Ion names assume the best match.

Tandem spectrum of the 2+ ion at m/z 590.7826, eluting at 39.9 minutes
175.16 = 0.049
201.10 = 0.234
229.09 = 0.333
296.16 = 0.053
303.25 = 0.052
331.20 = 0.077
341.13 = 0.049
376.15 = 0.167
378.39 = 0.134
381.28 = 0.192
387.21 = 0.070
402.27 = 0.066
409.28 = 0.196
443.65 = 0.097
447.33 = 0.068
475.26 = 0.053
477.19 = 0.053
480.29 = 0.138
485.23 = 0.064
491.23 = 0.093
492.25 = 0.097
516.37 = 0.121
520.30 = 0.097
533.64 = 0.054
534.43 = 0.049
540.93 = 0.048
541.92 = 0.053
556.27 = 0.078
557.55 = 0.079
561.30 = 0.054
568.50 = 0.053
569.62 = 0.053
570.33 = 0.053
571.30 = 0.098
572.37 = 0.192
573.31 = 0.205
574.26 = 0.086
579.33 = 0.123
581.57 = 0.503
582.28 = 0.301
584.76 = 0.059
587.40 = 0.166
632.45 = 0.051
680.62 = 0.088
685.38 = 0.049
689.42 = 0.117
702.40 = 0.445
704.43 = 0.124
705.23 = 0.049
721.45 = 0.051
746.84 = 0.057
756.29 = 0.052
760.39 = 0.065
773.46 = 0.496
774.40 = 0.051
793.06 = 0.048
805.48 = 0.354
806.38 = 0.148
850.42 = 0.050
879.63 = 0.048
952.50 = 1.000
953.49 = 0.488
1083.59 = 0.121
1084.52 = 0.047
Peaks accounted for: 331.20 (y3+ +LAK) | 704.43 (y6+ +DEE) | 805.48 (y7+ +T) | 952.50 (y8+ +F) | 1083.59 (y9+ +M) | 229.09 (b2+ +PM) | 376.15 (b3+ +F) | 477.19 (b4+ +T) | 721.45 (b6+ +DE) | 850.42 (b7+ +E) | 571.30 (y5-H2O+) | 572.37 (y5-NH3+) | 201.10 (a2+ or y2-NH3+) | 581.57 (parent-H2O++) | 806.38 (y7+ M+1) | 953.49 (y8+ M+1) | 1084.52 (y9+ M+1)
Ranking:
1) PMFTDEELAK (prob. 99%)
Mods: none | Elemental formula: C52H81N11O18S | Precursor mass error: +2.1 ppm | Bonds covered: 6 of 9 | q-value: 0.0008 | Source protein: Nucleotide sugar dehydrogenase (H641_03702, U1GK67) | Measured neutral mass: 1179.551 Da | Order not fixed by the main ion series: D5-E6, L8-K10

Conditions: The sample was sourced from Cutibacterium granulosum DSM 20700. The digesting enzyme was trypsin. Instrument = Orbitrap Fusion Lumos; fragmentation = CID. Fragment m/z values are accurate only to about 0.5.